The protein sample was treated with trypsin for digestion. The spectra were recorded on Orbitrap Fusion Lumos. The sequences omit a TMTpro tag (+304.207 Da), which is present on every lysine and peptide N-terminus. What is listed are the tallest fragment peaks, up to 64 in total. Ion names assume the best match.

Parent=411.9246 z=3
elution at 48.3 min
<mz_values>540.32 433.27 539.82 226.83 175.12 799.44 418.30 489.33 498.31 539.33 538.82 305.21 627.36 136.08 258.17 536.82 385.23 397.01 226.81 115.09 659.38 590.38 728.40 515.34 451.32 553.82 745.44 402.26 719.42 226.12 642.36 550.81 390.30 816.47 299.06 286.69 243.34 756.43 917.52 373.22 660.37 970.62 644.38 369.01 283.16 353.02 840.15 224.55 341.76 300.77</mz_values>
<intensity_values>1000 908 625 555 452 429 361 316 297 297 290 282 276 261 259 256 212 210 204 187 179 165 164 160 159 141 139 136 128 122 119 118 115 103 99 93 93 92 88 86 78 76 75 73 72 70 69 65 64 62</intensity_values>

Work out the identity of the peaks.
175.12 = y(1) +R | 402.26 = y(3) +AR | 515.34 = y(4) +L | 258.17 = y(4)++ | 644.38 = y(5) +E | 745.44 = y(6) +T | 373.22 = y(6)++ | 816.47 = y(7) +A | 418.30 = b(1) +L | 489.33 = b(2) +A | 590.38 = b(3) +T | 719.42 = b(4) +E | 385.23 = y(3)-NH3 | 498.31 = y(4)-NH3 | 627.36 = y(5)-NH3 | 728.40 = y(6)-NH3 | 799.44 = y(7)-NH3 | 390.30 = a(1) | 305.21 = tag ion

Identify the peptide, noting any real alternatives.
1) LATELARR [99%]

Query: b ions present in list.
b1, b2, b3 and b4.

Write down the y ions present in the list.
y1, y3, y4, y5, y6 and y7.

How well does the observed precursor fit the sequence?
From the calculated m/z, 411.9248, an error of -0.5 ppm follows.